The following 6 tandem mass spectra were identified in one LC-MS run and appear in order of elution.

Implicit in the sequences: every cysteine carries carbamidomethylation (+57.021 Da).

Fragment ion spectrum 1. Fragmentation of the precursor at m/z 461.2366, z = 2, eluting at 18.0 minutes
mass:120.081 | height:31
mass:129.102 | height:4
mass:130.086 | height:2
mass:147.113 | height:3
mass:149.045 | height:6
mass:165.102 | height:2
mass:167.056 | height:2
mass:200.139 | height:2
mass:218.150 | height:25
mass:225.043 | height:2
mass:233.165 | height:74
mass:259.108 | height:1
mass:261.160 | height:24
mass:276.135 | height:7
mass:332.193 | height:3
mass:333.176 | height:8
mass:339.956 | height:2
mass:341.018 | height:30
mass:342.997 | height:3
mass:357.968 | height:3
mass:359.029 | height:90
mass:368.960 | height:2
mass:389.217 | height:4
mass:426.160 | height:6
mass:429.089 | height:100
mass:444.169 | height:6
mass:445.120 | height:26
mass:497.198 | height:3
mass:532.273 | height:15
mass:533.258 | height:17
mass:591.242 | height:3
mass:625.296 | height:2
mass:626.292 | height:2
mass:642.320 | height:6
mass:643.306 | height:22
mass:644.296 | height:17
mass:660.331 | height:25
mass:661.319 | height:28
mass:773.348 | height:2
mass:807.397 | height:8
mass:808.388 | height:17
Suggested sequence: IFQAEN[+0.9840]AK (confidence 0.98)
Error: -1.8 ppm
Matched intensity: 45%
Bond coverage: 6 of 7
Protein match: Exocyst complex component 8 (EXOC8, Q8IYI6)
What each peak is:
mass:120.081 | height:31 | ann:F immonium
mass:129.102 | height:4 | ann:y1-18
mass:130.086 | height:2 | ann:y1-17
mass:147.113 | height:3 | ann:y1
mass:149.045 | height:6 | ann:?
mass:165.102 | height:2 | ann:?
mass:167.056 | height:2 | ann:?
mass:200.139 | height:2 | ann:y2-18
mass:218.150 | height:25 | ann:y2
mass:225.043 | height:2 | ann:?
mass:233.165 | height:74 | ann:a2
mass:259.108 | height:1 | ann:?
mass:261.160 | height:24 | ann:b2
mass:276.135 | height:7 | ann:int(FQ)
mass:332.193 | height:3 | ann:?
mass:333.176 | height:8 | ann:y3
mass:339.956 | height:2 | ann:?
mass:341.018 | height:30 | ann:?
mass:342.997 | height:3 | ann:?
mass:357.968 | height:3 | ann:?
mass:359.029 | height:90 | ann:?
mass:368.960 | height:2 | ann:?
mass:389.217 | height:4 | ann:b3
mass:426.160 | height:6 | ann:?
mass:429.089 | height:100 | ann:?
mass:444.169 | height:6 | ann:?
mass:445.120 | height:26 | ann:?
mass:497.198 | height:3 | ann:?
mass:532.273 | height:15 | ann:?
mass:533.258 | height:17 | ann:y5
mass:591.242 | height:3 | ann:?
mass:625.296 | height:2 | ann:?
mass:626.292 | height:2 | ann:?
mass:642.320 | height:6 | ann:?
mass:643.306 | height:22 | ann:y6-18
mass:644.296 | height:17 | ann:y6-17
mass:660.331 | height:25 | ann:?
mass:661.319 | height:28 | ann:y6
mass:773.348 | height:2 | ann:?
mass:807.397 | height:8 | ann:?
mass:808.388 | height:17 | ann:y7

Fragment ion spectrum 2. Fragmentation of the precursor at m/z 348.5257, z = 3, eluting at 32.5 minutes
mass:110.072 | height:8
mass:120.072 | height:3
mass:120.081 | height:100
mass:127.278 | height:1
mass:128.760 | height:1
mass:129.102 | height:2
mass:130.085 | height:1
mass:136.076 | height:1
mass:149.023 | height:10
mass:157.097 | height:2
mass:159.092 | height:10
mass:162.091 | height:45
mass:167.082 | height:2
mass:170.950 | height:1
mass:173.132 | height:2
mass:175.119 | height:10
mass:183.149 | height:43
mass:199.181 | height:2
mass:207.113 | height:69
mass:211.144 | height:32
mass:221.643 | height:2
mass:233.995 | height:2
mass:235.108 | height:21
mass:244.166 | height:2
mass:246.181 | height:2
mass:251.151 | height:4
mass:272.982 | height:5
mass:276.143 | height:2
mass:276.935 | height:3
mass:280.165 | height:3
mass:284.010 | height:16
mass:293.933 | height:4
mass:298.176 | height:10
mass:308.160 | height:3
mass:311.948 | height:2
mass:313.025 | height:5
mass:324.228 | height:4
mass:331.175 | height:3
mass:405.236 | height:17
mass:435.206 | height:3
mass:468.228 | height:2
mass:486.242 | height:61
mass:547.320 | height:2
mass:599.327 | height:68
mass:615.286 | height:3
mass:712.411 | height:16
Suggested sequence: FSPLLHSSR (confidence 0.99)
Error: -0.7 ppm
Matched intensity: 77%
Bond coverage: 5 of 8
Protein match: Leucine-rich repeat-containing protein 41 (LRRC41, Q15345)
What each peak is:
mass:110.072 | height:8 | ann:H immonium
mass:120.072 | height:3 | ann:?
mass:120.081 | height:100 | ann:F immonium
mass:127.278 | height:1 | ann:?
mass:128.760 | height:1 | ann:?
mass:129.102 | height:2 | ann:?
mass:130.085 | height:1 | ann:?
mass:136.076 | height:1 | ann:?
mass:149.023 | height:10 | ann:?
mass:157.097 | height:2 | ann:?
mass:159.092 | height:10 | ann:?
mass:162.091 | height:45 | ann:?
mass:167.082 | height:2 | ann:?
mass:170.950 | height:1 | ann:?
mass:173.132 | height:2 | ann:?
mass:175.119 | height:10 | ann:y1
mass:183.149 | height:43 | ann:int(PL-28)
mass:199.181 | height:2 | ann:?
mass:207.113 | height:69 | ann:a2
mass:211.144 | height:32 | ann:int(PL)
mass:221.643 | height:2 | ann:?
mass:233.995 | height:2 | ann:?
mass:235.108 | height:21 | ann:b2
mass:244.166 | height:2 | ann:?
mass:246.181 | height:2 | ann:?
mass:251.151 | height:4 | ann:int(LH)
mass:272.982 | height:5 | ann:?
mass:276.143 | height:2 | ann:?
mass:276.935 | height:3 | ann:?
mass:280.165 | height:3 | ann:int(SPL-18)
mass:284.010 | height:16 | ann:?
mass:293.933 | height:4 | ann:?
mass:298.176 | height:10 | ann:int(SPL)
mass:308.160 | height:3 | ann:?
mass:311.948 | height:2 | ann:?
mass:313.025 | height:5 | ann:?
mass:324.228 | height:4 | ann:int(PLL)
mass:331.175 | height:3 | ann:y3-18
mass:405.236 | height:17 | ann:y7^2
mass:435.206 | height:3 | ann:?
mass:468.228 | height:2 | ann:y4-18
mass:486.242 | height:61 | ann:y4
mass:547.320 | height:2 | ann:?
mass:599.327 | height:68 | ann:y5
mass:615.286 | height:3 | ann:?
mass:712.411 | height:16 | ann:y6

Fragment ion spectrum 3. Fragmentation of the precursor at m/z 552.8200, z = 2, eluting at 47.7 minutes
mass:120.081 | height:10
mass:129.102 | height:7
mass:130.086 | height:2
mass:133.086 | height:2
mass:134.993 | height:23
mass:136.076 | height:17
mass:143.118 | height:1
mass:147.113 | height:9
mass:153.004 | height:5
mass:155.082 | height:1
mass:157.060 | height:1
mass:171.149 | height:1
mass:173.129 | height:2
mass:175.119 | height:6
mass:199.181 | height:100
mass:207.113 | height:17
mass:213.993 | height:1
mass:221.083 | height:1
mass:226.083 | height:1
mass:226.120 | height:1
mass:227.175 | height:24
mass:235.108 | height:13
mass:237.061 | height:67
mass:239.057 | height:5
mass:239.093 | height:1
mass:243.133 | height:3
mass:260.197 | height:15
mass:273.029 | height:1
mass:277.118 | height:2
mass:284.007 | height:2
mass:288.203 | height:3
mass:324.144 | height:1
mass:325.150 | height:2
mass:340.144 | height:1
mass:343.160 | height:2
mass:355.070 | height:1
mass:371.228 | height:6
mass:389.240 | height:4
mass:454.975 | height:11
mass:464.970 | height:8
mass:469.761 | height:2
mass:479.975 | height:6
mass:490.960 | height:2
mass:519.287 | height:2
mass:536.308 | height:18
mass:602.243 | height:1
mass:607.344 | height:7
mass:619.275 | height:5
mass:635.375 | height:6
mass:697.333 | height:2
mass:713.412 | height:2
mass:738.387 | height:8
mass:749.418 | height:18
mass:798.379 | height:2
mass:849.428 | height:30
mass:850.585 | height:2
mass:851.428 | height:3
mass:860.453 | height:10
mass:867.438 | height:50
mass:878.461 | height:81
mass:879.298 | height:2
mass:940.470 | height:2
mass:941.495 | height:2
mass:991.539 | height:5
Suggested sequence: LIQ[+0.9840]NVFEIK (confidence 0.99)
Error: +2.5 ppm
Matched intensity: 50%
Bond coverage: 8 of 8
Protein match: Exocyst complex component 5 (EXOC5, O00471)
What each peak is:
mass:120.081 | height:10 | ann:F immonium
mass:129.102 | height:7 | ann:y1-18
mass:130.086 | height:2 | ann:y1-17
mass:133.086 | height:2 | ann:?
mass:134.993 | height:23 | ann:?
mass:136.076 | height:17 | ann:?
mass:143.118 | height:1 | ann:?
mass:147.113 | height:9 | ann:y1
mass:153.004 | height:5 | ann:?
mass:155.082 | height:1 | ann:?
mass:157.060 | height:1 | ann:?
mass:171.149 | height:1 | ann:?
mass:173.129 | height:2 | ann:?
mass:175.119 | height:6 | ann:?
mass:199.181 | height:100 | ann:a2
mass:207.113 | height:17 | ann:?
mass:213.993 | height:1 | ann:?
mass:221.083 | height:1 | ann:?
mass:226.083 | height:1 | ann:?
mass:226.120 | height:1 | ann:?
mass:227.175 | height:24 | ann:b2
mass:235.108 | height:13 | ann:?
mass:237.061 | height:67 | ann:?
mass:239.057 | height:5 | ann:?
mass:239.093 | height:1 | ann:?
mass:243.133 | height:3 | ann:int(IQ[+0.9840])
mass:260.197 | height:15 | ann:y2
mass:273.029 | height:1 | ann:?
mass:277.118 | height:2 | ann:int(FE)
mass:284.007 | height:2 | ann:?
mass:288.203 | height:3 | ann:?
mass:324.144 | height:1 | ann:?
mass:325.150 | height:2 | ann:?
mass:340.144 | height:1 | ann:?
mass:343.160 | height:2 | ann:int(Q[+0.9840]NV)
mass:355.070 | height:1 | ann:?
mass:371.228 | height:6 | ann:y3-18
mass:389.240 | height:4 | ann:y3
mass:454.975 | height:11 | ann:?
mass:464.970 | height:8 | ann:?
mass:469.761 | height:2 | ann:?
mass:479.975 | height:6 | ann:?
mass:490.960 | height:2 | ann:?
mass:519.287 | height:2 | ann:?
mass:536.308 | height:18 | ann:y4
mass:602.243 | height:1 | ann:?
mass:607.344 | height:7 | ann:?
mass:619.275 | height:5 | ann:?
mass:635.375 | height:6 | ann:y5
mass:697.333 | height:2 | ann:?
mass:713.412 | height:2 | ann:?
mass:738.387 | height:8 | ann:?
mass:749.418 | height:18 | ann:y6
mass:798.379 | height:2 | ann:?
mass:849.428 | height:30 | ann:?
mass:850.585 | height:2 | ann:?
mass:851.428 | height:3 | ann:?
mass:860.453 | height:10 | ann:y7-18
mass:867.438 | height:50 | ann:?
mass:878.461 | height:81 | ann:y7
mass:879.298 | height:2 | ann:?
mass:940.470 | height:2 | ann:?
mass:941.495 | height:2 | ann:b8-17
mass:991.539 | height:5 | ann:y8

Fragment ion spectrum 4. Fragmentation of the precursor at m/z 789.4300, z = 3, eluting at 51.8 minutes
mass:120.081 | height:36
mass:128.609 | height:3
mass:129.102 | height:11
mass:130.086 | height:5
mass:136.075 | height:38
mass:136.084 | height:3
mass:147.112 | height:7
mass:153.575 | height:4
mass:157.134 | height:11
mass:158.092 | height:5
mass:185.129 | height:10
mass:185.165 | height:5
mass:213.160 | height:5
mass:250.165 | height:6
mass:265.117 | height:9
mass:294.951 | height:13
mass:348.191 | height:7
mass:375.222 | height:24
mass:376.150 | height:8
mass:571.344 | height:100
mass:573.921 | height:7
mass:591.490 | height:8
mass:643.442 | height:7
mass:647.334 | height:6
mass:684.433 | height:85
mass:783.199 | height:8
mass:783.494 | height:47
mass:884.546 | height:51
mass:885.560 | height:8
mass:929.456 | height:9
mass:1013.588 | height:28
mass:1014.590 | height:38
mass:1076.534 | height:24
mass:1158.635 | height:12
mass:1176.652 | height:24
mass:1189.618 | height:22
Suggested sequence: [+42.0106]-AFIRQNASFLYETVLPVVEK (confidence 0.90)
Error: -0.0 ppm
Matched intensity: 70%
Bond coverage: 8 of 19
Protein match: Exocyst complex component 8 (EXOC8, Q8IYI6)
What each peak is:
mass:120.081 | height:36 | ann:F immonium
mass:128.609 | height:3 | ann:?
mass:129.102 | height:11 | ann:y1-18
mass:130.086 | height:5 | ann:y1-17
mass:136.075 | height:38 | ann:Y immonium
mass:136.084 | height:3 | ann:?
mass:147.112 | height:7 | ann:y1
mass:153.575 | height:4 | ann:?
mass:157.134 | height:11 | ann:?
mass:158.092 | height:5 | ann:?
mass:185.129 | height:10 | ann:?
mass:185.165 | height:5 | ann:int(VL-28)
mass:213.160 | height:5 | ann:int(VL)
mass:250.165 | height:6 | ann:?
mass:265.117 | height:9 | ann:?
mass:294.951 | height:13 | ann:?
mass:348.191 | height:7 | ann:int(SFL)
mass:375.222 | height:24 | ann:y3
mass:376.150 | height:8 | ann:?
mass:571.344 | height:100 | ann:y5
mass:573.921 | height:7 | ann:?
mass:591.490 | height:8 | ann:?
mass:643.442 | height:7 | ann:?
mass:647.334 | height:6 | ann:?
mass:684.433 | height:85 | ann:y6
mass:783.199 | height:8 | ann:?
mass:783.494 | height:47 | ann:y7
mass:884.546 | height:51 | ann:y8
mass:885.560 | height:8 | ann:?
mass:929.456 | height:9 | ann:?
mass:1013.588 | height:28 | ann:y9
mass:1014.590 | height:38 | ann:?
mass:1076.534 | height:24 | ann:?
mass:1158.635 | height:12 | ann:y10-18
mass:1176.652 | height:24 | ann:y10
mass:1189.618 | height:22 | ann:?

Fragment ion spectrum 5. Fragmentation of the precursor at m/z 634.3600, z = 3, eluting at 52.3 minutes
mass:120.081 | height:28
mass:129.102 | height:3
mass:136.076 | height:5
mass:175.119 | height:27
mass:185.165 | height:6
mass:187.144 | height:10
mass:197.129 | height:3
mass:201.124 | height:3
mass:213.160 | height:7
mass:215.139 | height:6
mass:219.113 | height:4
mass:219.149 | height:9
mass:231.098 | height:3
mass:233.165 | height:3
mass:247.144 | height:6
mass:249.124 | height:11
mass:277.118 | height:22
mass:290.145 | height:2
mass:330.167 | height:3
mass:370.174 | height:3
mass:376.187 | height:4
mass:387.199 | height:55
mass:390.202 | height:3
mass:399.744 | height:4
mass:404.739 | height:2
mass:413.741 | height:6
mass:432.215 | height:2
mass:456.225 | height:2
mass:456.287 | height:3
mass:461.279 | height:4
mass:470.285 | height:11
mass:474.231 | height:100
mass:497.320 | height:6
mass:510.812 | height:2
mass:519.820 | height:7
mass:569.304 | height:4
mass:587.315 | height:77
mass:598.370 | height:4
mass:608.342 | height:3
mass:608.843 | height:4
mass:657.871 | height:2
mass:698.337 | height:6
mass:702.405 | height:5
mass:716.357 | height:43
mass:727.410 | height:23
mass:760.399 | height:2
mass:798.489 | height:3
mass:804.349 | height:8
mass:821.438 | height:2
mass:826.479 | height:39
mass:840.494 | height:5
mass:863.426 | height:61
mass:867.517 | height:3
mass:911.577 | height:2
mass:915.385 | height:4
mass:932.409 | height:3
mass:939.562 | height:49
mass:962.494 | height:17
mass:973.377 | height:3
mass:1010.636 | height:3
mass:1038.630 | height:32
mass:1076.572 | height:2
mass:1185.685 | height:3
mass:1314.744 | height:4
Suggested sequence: VRQLTEVLVFELSPDR (confidence 0.90)
Error: +8.6 ppm
Matched intensity: 91%
Bond coverage: 12 of 15
Protein match: Exocyst complex component 8 (EXOC8, Q8IYI6)
What each peak is:
mass:120.081 | height:28 | ann:b2-17^2
mass:129.102 | height:3 | ann:?
mass:136.076 | height:5 | ann:?
mass:175.119 | height:27 | ann:y1
mass:185.165 | height:6 | ann:int(VL-28)
mass:187.144 | height:10 | ann:int(LT-28)
mass:197.129 | height:3 | ann:int(LT-18)
mass:201.124 | height:3 | ann:int(LS)
mass:213.160 | height:7 | ann:int(VL)
mass:215.139 | height:6 | ann:int(LT)
mass:219.113 | height:4 | ann:?
mass:219.149 | height:9 | ann:int(VF-28)
mass:231.098 | height:3 | ann:int(TE)
mass:233.165 | height:3 | ann:?
mass:247.144 | height:6 | ann:int(VF)
mass:249.124 | height:11 | ann:int(FE-28)
mass:277.118 | height:22 | ann:int(FE)
mass:290.145 | height:2 | ann:y2
mass:330.167 | height:3 | ann:int(TEV)
mass:370.174 | height:3 | ann:y3-17
mass:376.187 | height:4 | ann:int(VFE)
mass:387.199 | height:55 | ann:y3
mass:390.202 | height:3 | ann:int(FEL)
mass:399.744 | height:4 | ann:?
mass:404.739 | height:2 | ann:b7-18^2
mass:413.741 | height:6 | ann:b7^2
mass:432.215 | height:2 | ann:y7^2
mass:456.225 | height:2 | ann:y4-18
mass:456.287 | height:3 | ann:?
mass:461.279 | height:4 | ann:b8-18^2
mass:470.285 | height:11 | ann:b8^2
mass:474.231 | height:100 | ann:y4
mass:497.320 | height:6 | ann:b4
mass:510.812 | height:2 | ann:b9-18^2
mass:519.820 | height:7 | ann:b9^2
mass:569.304 | height:4 | ann:y5-18
mass:587.315 | height:77 | ann:y5
mass:598.370 | height:4 | ann:b5
mass:608.342 | height:3 | ann:?
mass:608.843 | height:4 | ann:?
mass:657.871 | height:2 | ann:b11^2
mass:698.337 | height:6 | ann:?
mass:702.405 | height:5 | ann:?
mass:716.357 | height:43 | ann:y6
mass:727.410 | height:23 | ann:b6
mass:760.399 | height:2 | ann:?
mass:798.489 | height:3 | ann:a7
mass:804.349 | height:8 | ann:?
mass:821.438 | height:2 | ann:?
mass:826.479 | height:39 | ann:b7
mass:840.494 | height:5 | ann:?
mass:863.426 | height:61 | ann:y7
mass:867.517 | height:3 | ann:?
mass:911.577 | height:2 | ann:?
mass:915.385 | height:4 | ann:?
mass:932.409 | height:3 | ann:?
mass:939.562 | height:49 | ann:b8
mass:962.494 | height:17 | ann:y8
mass:973.377 | height:3 | ann:?
mass:1010.636 | height:3 | ann:a9
mass:1038.630 | height:32 | ann:b9
mass:1076.572 | height:2 | ann:?
mass:1185.685 | height:3 | ann:?
mass:1314.744 | height:4 | ann:b11

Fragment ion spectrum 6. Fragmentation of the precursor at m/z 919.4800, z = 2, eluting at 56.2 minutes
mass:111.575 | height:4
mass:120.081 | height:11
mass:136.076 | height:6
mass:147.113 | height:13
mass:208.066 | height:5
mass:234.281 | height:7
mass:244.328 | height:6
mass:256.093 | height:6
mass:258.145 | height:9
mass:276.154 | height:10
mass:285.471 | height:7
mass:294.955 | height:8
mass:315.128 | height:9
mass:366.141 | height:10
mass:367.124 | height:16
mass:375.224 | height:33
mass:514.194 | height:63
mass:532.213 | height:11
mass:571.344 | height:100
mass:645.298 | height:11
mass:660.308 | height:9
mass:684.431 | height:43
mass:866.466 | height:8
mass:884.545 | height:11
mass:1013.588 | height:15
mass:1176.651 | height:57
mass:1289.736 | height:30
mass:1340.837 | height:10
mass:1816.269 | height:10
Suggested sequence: QN[+0.9840]ASFLYETVLPVVEK (confidence 0.90) / Q[+0.9840]NASFLYETVLPVVEK (confidence 0.05)
These differ only in where the modification sits.
Error: -3.0 ppm
Matched intensity: 64%
Bond coverage: 10 of 15
Protein match: Exocyst complex component 8 (EXOC8, Q8IYI6)
What each peak is, assuming the first:
mass:111.575 | height:4 | ann:?
mass:120.081 | height:11 | ann:F immonium
mass:136.076 | height:6 | ann:Y immonium
mass:147.113 | height:13 | ann:y1
mass:208.066 | height:5 | ann:?
mass:234.281 | height:7 | ann:?
mass:244.328 | height:6 | ann:?
mass:256.093 | height:6 | ann:?
mass:258.145 | height:9 | ann:y2-18
mass:276.154 | height:10 | ann:y2
mass:285.471 | height:7 | ann:?
mass:294.955 | height:8 | ann:?
mass:315.128 | height:9 | ann:b3
mass:366.141 | height:10 | ann:?
mass:367.124 | height:16 | ann:?
mass:375.224 | height:33 | ann:y3
mass:514.194 | height:63 | ann:?
mass:532.213 | height:11 | ann:?
mass:571.344 | height:100 | ann:y5
mass:645.298 | height:11 | ann:?
mass:660.308 | height:9 | ann:?
mass:684.431 | height:43 | ann:y6
mass:866.466 | height:8 | ann:?
mass:884.545 | height:11 | ann:y8
mass:1013.588 | height:15 | ann:y9
mass:1176.651 | height:57 | ann:y10
mass:1289.736 | height:30 | ann:y11
mass:1340.837 | height:10 | ann:?
mass:1816.269 | height:10 | ann:?

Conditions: organism=Homo sapiens. The proteins were cleaved with trypsin. These are HCD spectra.